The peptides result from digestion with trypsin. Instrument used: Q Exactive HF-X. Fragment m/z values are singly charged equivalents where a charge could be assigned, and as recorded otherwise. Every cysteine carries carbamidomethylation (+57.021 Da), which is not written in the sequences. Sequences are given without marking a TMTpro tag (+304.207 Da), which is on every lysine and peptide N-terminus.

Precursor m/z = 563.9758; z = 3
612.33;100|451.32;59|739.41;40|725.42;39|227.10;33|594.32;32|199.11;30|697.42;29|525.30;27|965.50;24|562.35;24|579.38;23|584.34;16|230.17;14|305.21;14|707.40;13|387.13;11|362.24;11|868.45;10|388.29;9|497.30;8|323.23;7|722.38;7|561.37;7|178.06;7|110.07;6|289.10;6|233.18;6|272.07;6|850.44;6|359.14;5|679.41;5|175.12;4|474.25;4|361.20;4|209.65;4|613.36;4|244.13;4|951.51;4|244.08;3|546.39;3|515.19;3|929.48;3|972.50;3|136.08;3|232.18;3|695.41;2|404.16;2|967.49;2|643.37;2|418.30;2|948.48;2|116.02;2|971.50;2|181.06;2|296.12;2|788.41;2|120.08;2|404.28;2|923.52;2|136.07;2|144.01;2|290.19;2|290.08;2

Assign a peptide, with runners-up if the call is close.
GYSIPECQK
Match probability: 99%

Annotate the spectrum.
- 451.32: y1
- 579.38: y2
- 290.19: y2++
- 739.41: y3
- 868.45: y4
- 965.50: y5
- 362.24: b1
- 525.30: b2
- 612.33: b3
- 725.42: b4
- 951.51: b6
- 561.37: y2-H2O
- 562.35: y2-NH3
- 722.38: y3-NH3
- 850.44: y4-H2O
- 948.48: y5-NH3
- 474.25: y5-H2O++
- 594.32: b3-H2O
- 707.40: b4-H2O
- 497.30: a2
- 584.34: a3
- 697.42: a4
- 923.52: a6
- 199.11: PE-CO internal
- 227.10: PE internal
- 272.07: EC-H2O internal
- 289.10: CQ internal
- 290.08: EC internal
- 387.13: PEC internal
- 515.19: PECQ internal
- 136.08: imm Y
- 305.21: cleaved tag

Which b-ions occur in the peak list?
b1, b2, b3, b4 and b6.